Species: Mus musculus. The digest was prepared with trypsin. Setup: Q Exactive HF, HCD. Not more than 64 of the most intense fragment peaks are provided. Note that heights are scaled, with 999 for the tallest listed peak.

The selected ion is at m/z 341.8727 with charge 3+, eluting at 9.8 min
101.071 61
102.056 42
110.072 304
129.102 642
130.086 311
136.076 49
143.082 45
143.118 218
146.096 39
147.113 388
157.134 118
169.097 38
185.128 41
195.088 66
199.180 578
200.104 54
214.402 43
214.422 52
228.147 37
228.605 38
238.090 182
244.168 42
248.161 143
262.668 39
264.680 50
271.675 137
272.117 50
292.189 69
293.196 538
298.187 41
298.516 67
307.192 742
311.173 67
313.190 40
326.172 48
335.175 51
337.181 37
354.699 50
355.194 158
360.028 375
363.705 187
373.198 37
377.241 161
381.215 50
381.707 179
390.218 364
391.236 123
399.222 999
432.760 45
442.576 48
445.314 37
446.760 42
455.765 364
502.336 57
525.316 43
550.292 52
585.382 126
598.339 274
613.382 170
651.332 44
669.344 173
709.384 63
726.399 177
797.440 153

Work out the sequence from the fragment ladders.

The precursor at m/z 341.8727 with charge 3+ has a neutral mass of 1022.596 Da.

The y-ion series, read from the C-terminus, with a start of 19.018 (water plus a proton):
y1 147.113: +128.095 = K
y2 248.161: +101.048 = T
y ion 598.339: +350.178 = a gap (residues unknown)
y ion 726.399: +128.060 = Q
y ion 797.440: +71.041 = A
What remains between the final y ion and the whole peptide (MH+)? 226.16 = a gap consistent with L/I + L/I

Result: {226.16}AQ{350.178}TK, incomplete where a mass is shown.

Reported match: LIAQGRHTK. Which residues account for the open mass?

The gap of 226.16 is LI, calculated 226.168.
The gap of 350.178 is GRH, calculated 350.181.
The peptide's calculated mass is 1022.599 Da.

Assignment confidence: very strong, 99%
Peaks accounted for: 147.113 -> y1, 248.161 -> y2, 598.339 -> y5, 726.399 -> y6, 363.705 -> y6++, 797.440 -> y7, 399.222 -> y7++, 455.765 -> y8++, 129.102 -> y1-H2O, 130.086 -> y1-NH3, 354.699 -> y6-H2O++, 355.194 -> y6-NH3++, 390.218 -> y7-H2O++, 446.760 -> y8-H2O++, 199.180 -> a2, 157.134 -> int(IA-CO), 185.128 -> int(IA), 200.104 -> int(AQ), 101.071 -> imm. Q, 110.072 -> imm. H